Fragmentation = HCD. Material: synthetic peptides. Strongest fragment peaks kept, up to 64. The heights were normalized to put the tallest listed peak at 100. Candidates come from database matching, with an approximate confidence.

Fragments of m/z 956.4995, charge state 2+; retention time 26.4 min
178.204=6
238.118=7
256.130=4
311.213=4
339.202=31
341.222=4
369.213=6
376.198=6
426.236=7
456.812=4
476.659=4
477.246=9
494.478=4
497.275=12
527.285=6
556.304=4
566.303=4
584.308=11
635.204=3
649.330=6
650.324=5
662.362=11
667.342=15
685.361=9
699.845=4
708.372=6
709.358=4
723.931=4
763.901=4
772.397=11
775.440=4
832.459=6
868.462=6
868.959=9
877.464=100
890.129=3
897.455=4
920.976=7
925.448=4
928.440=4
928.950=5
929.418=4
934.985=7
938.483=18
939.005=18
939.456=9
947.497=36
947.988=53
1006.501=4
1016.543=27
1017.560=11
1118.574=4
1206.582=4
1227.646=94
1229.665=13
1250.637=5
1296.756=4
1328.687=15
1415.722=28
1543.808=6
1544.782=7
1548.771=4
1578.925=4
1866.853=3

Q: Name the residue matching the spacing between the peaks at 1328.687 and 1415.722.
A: The residue matching the gap of 87.035 is serine (S), residue mass 87.032.

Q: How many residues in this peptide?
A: It has 20 residues.

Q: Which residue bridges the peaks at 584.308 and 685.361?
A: A residue mass of 101.048, that of threonine (T), matches the observed gap of 101.053.

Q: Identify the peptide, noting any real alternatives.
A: ASPLQSTPNPSGLGKTGGSR [near certain]

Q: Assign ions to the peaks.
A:
238.118 b3-H2O
256.130 b3
339.202 internal PLQ
369.213 b4
376.198 y4
426.236 internal SPLQ
477.246 y5
497.275 b5
527.285 internal PLQST
566.303 b6-H2O
584.308 b6
662.362 y7
667.342 b7-H2O
685.361 b7
699.845 y15-NH3++
708.372 y15++
772.397 y16++
775.440 y8
832.459 y9
868.462 y18-H2O++
868.959 y18-NH3++
877.464 y18++
920.976 y19++
947.497 parent-H2O++
947.988 parent-NH3++
1016.543 y11
1227.646 y13
1250.637 b13
1328.687 y14
1415.722 y15
1543.808 y16

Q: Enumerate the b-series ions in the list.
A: b3, b4, b5, b6, b7 and b13.

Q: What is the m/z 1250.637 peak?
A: At m/z 1250.637: b13, corresponding to the first 13 residues (ASPLQSTPNPSGL), charge 1+.